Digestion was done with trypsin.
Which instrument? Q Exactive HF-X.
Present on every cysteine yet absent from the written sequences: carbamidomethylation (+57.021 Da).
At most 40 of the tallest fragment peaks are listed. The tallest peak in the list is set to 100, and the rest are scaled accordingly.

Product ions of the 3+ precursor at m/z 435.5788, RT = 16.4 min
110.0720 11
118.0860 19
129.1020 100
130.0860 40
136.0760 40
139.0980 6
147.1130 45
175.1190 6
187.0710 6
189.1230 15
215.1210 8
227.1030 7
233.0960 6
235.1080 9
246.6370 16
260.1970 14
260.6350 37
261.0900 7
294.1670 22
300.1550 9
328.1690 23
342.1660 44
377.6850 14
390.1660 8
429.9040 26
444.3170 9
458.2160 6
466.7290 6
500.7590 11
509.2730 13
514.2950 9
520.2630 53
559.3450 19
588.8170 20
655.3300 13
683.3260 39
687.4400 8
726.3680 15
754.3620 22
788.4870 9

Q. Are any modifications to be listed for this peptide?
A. No.

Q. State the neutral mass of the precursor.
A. 1303.715 Da = 3 × (m/z − 1.00728).

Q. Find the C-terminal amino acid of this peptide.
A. Lysine (K)

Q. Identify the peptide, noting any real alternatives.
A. KMEQTKDALLK
How sure: 0.99

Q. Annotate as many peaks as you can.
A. y1-H2O at 129.1020, y1-NH3 at 130.0860, y1 at 147.1130, y2 at 260.1970, internal DAL at 300.1550, p-NH3³⁺ at 429.9040, y4 at 444.3170, b8-NH3²⁺ at 458.2160, b8²⁺ at 466.7290, y9-H2O²⁺ at 514.2950, y5 at 559.3450, y10²⁺ at 588.8170, y6 at 687.4400, y7 at 788.4870

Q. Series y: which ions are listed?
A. y1, y2, y4, y5, y6, y7 and y10.